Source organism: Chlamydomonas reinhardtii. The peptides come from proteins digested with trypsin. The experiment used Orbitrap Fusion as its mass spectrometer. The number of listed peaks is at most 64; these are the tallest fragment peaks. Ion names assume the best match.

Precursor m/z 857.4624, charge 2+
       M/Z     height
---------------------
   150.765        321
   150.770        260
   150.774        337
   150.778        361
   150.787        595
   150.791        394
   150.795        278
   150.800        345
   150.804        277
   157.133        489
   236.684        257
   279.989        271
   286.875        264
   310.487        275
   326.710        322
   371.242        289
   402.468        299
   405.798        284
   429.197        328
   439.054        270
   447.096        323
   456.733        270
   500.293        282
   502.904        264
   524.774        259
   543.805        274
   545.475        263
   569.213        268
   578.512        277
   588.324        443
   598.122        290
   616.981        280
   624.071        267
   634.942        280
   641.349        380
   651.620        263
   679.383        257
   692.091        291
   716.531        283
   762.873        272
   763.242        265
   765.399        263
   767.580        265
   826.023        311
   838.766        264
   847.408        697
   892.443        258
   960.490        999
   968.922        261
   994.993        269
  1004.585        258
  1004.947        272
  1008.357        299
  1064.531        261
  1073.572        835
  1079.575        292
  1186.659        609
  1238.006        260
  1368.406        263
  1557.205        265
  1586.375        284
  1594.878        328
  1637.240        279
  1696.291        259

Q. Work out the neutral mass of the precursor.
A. Subtract 1.00728 from the m/z and multiply the result by 2: 1712.910 Da.

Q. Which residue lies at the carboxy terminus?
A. Arginine (R)

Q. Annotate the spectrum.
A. y8 at 960.490, y9 at 1073.572, y7 at 847.408, y10 at 1186.659, a2 at 157.133, y4 at 588.324, b6 at 641.349, b4 at 429.197, y13(2+) at 765.399

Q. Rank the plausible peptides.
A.
  AIEDVLILSGDHLYR [99%]

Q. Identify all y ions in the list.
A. y4, y7, y8, y9, y10 and y13.